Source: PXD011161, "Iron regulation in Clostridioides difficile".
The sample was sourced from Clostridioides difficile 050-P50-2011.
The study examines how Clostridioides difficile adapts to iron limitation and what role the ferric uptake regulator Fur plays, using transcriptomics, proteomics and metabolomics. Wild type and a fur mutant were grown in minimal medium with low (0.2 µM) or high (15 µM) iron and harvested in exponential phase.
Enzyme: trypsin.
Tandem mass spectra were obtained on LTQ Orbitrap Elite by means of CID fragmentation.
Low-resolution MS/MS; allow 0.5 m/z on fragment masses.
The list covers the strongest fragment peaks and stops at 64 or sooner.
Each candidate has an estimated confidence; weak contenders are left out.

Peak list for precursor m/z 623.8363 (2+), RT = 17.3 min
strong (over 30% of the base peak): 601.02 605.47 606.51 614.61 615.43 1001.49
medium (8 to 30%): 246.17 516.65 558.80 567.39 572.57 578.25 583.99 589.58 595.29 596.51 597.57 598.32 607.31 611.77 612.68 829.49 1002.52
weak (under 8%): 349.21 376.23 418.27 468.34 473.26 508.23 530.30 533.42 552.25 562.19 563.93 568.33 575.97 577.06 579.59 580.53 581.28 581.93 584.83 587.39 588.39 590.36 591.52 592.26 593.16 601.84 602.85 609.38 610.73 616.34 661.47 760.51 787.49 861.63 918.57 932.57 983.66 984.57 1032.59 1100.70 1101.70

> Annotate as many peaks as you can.
246.17 (y2); 418.27 (y4); 516.65 (y10^2); 533.42 (y5); 567.39 (y11^2); 614.61 (parent-H2O^2); 661.47 (y6); 760.51 (y7); 829.49 (b8); 918.57 (y9); 984.57 (b10-NH3); 1001.49 (b10); 1002.52 (b10 isotope); 1032.59 (y10); 1100.70 (b11); 1101.70 (b11 isotope)

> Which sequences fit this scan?
LTNGTVKDGDVK [almost certain, 99%]

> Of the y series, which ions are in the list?
y2, y4, y5, y6, y7, y9, y10 and y11.